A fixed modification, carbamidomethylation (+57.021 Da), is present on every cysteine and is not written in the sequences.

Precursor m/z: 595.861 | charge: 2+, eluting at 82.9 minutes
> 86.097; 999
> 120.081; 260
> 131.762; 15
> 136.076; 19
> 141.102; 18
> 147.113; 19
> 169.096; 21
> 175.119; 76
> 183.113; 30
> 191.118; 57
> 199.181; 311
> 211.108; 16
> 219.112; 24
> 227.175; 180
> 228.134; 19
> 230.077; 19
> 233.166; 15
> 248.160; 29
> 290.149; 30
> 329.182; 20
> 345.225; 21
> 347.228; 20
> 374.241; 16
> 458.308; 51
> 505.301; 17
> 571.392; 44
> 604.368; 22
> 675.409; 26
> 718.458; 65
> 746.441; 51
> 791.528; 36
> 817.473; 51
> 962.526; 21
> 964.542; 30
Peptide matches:
1. ILFAAAVSAVTK (99%)
Modified residues: none
Explained intensity: 82%
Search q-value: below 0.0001
Peak annotations:
> 86.097; 999 (Imm-L/I)
> 120.081; 260 (Imm-F)
> 131.762; 15 (?)
> 136.076; 19 (?)
> 141.102; 18 (?)
> 147.113; 19 (y1)
> 169.096; 21 (?)
> 175.119; 76 (?)
> 183.113; 30 (?)
> 191.118; 57 (int(FA-CO))
> 199.181; 311 (a2)
> 211.108; 16 (?)
> 219.112; 24 (int(FA))
> 227.175; 180 (b2)
> 228.134; 19 (?)
> 230.077; 19 (?)
> 233.166; 15 (?)
> 248.160; 29 (y2)
> 290.149; 30 (int(FAA))
> 329.182; 20 (int(AAVS))
> 345.225; 21 (?)
> 347.228; 20 (y3)
> 374.241; 16 (b3)
> 458.308; 51 (?)
> 505.301; 17 (y5)
> 571.392; 44 (?)
> 604.368; 22 (y6)
> 675.409; 26 (y7)
> 718.458; 65 (?)
> 746.441; 51 (y8)
> 791.528; 36 (?)
> 817.473; 51 (y9)
> 962.526; 21 (?)
> 964.542; 30 (y10)
Likely co-fragmented peptide: INDEFLLAVR (2+, m/z 595.33): y1 175.119, b2 228.134, y3 345.225, y4 458.308, y5 571.392, y6 718.458, y8 962.526

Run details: The biological source of the sample is Microbacterium sp. LEw-1055. The digestion used trypsin. Spectra were acquired on Q Exactive HF.